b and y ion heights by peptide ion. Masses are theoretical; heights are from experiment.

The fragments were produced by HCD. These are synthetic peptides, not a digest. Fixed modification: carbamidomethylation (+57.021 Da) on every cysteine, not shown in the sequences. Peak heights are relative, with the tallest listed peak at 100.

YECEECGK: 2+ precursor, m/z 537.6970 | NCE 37
[147.11 27][y1]  [204.13 34][y2]  [293.11 26][b2]  [364.16 94][y3]  [493.21 31][y4]
[622.25 32][y5]  [782.28 100][y6]  [911.32 39][y7]

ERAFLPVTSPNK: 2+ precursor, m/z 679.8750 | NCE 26
[147.11 11][y1]  [261.16 6][y2]  [286.15 9][b2]  [357.19 2][b3]  [357.70 5][b6 2+]
[358.21 93][y3]  [445.24 27][y4]  [457.76 3][b8 2+]  [504.26 5][b4]  [546.29 25][y5]
[606.82 3][b11 2+]  [615.35 70][y11 2+]  [617.34 58][b5]  [645.36 4][y6]  [742.41 51][y7]
[813.46 37][b7]  [855.49 5][y8]  [914.51 29][b8]  [1001.54 100][b9]  [1002.56 33][y9]
[1073.60 12][y10]  [1212.64 20][b11]

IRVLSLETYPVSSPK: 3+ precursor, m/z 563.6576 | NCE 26
[147.11 1][y1]  [244.17 3][y2]  [270.19 1][b2]  [285.19 1][b5 2+]  [307.68 37][y6 2+]
[331.20 3][y3]  [389.21 6][y7 2+]  [406.26 3][b7 2+]  [418.23 6][y4]  [456.78 7][b8 2+]
[482.34 4][b4]  [504.26 7][y9 2+]  [517.30 4][y5]  [538.31 1][b9 2+]  [569.38 10][b5]
[614.35 100][y6]  [777.41 12][y7]  [811.50 18][b7]  [878.46 15][y8]  [912.55 25][b8]
[1007.50 6][y9]  [1075.61 11][b9]

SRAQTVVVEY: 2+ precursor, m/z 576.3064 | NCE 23
[182.08 50][y1]  [311.12 24][y2]  [371.71 18][b7 2+]  [410.19 13][y3]  [421.25 23][b8 2+]
[485.77 37][b9 2+]  [643.35 24][b6]  [742.42 68][b7]  [841.49 100][b8]  [970.53 44][b9]

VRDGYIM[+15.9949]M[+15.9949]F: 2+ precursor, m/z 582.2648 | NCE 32
[166.09 14][y1]  [256.18 6][b2]  [313.12 44][y2]  [352.69 6][b6 2+]  [371.20 5][b3]
[426.21 21][b7 2+]  [428.23 4][b4]  [460.16 20][y3]  [499.73 2][b8 2+]  [591.29 48][b5]
[704.37 100][b6]  [851.41 73][b7]  [998.44 7][b8]  [1064.45 1][y8]

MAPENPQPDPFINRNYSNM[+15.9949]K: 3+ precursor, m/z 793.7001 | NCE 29
[147.11 15][y1]  [203.08 14][b2]  [294.15 5][y2]  [429.18 7][b4]  [543.22 9][b5]
[578.28 9][y9 2+]  [640.28 12][b6]  [700.34 86][y11 2+]  [806.38 78][y13 2+]  [918.94 100][y15 2+]
[975.96 30][y16 2+]  [1040.48 10][y17 2+]  [1089.01 15][y18 2+]  [1155.56 23][y9]  [1399.68 22][y11]
[1611.76 12][y13]

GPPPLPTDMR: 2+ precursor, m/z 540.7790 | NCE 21
[155.08 46][b2]  [175.12 1][y1]  [252.13 22][b3]  [306.16 14][y2]  [349.19 1][b4]
[462.27 10][b5]  [463.74 71][y8 2+]  [512.27 3][y9 2+]  [619.29 14][y5]  [732.37 2][y6]
[775.40 7][b8]  [829.42 53][y7]  [926.48 100][y8]

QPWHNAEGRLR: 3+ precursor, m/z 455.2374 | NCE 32
[175.12 29][y1]  [226.12 1][b2]  [251.17 77][y4 2+]  [288.20 8][y2]  [315.69 5][y5 2+]
[351.21 19][y6 2+]  [408.23 74][y7 2+]  [476.76 91][y8 2+]  [501.33 6][y4]  [569.80 100][y9 2+]
[595.30 6][b10 2+]  [618.32 10][y10 2+]  [630.37 3][y5]  [663.30 3][b5]  [701.41 5][y6]
[815.45 7][y7]

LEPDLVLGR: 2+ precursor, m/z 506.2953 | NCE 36
[175.12 9][y1]  [232.14 12][y2]  [243.13 19][b2]  [345.22 34][y3]  [385.23 25][y7 2+]
[444.29 38][y4]  [557.38 85][y5]  [672.40 71][y6]  [769.46 100][y7]  [898.50 2][y8]

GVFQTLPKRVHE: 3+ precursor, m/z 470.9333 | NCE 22
[148.06 22][y1]  [157.10 11][b2]  [304.17 2][b3]  [383.22 3][y6 2+]  [439.76 2][y7 2+]
[490.29 9][y8 2+]  [554.32 17][y9 2+]  [627.85 100][y10 2+]

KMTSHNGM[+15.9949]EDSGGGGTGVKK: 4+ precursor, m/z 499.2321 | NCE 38
[147.11 54][y1]  [216.15 8][y4 2+]  [260.14 5][b2]  [266.68 30][y5 2+]  [275.21 84][y2]
[295.19 26][y6 2+]  [323.70 42][y7 2+]  [352.21 42][y8 2+]  [374.28 19][y3]  [378.68 21][b7 2+]
[380.72 21][y9 2+]  [424.24 13][y10 2+]  [431.30 100][y4]  [452.19 48][b8 2+]  [516.72 60][b9 2+]
[532.35 35][y5]  [574.23 73][b10 2+]  [589.37 50][y6]  [617.74 15][b11 2+]  [646.26 13][b12 2+]
[646.39 54][y7]  [674.77 10][b13 2+]  [703.41 60][y8]  [760.43 60][y9]  [847.46 17][y10]
[962.49 10][y11]

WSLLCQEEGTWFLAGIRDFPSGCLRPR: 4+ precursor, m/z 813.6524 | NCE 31
[175.12 12][y1]  [272.17 7][y2]  [274.12 37][b2]  [387.20 26][b3]  [454.23 2][y11 3+]
[471.75 3][y8 2+]  [500.29 12][b4]  [545.28 53][y9 2+]  [572.31 3][y15 3+]  [621.33 8][y16 3+]
[660.32 3][b5]  [683.36 13][y17 3+]  [717.04 3][y18 3+]  [736.05 33][y19 3+]  [737.39 2][y12 2+]
[765.90 8][y13 2+]  [779.06 49][y20 3+]  [801.42 9][y14 2+]  [822.08 42][y21 3+]  [857.96 6][y15 2+]
[864.76 44][y22 3+]  [917.42 6][b7]  [918.11 100][y23 3+]  [931.50 14][y16 2+]  [942.49 3][y8]
[955.80 46][y24 3+]  [993.50 17][y25 3+]  [1024.54 9][y17 2+]  [1026.50 3][b26 3+]  [1075.06 5][y18 2+]
[1089.56 3][y9]  [1103.57 11][y19 2+]  [1168.09 9][y20 2+]  [1232.61 7][y21 2+]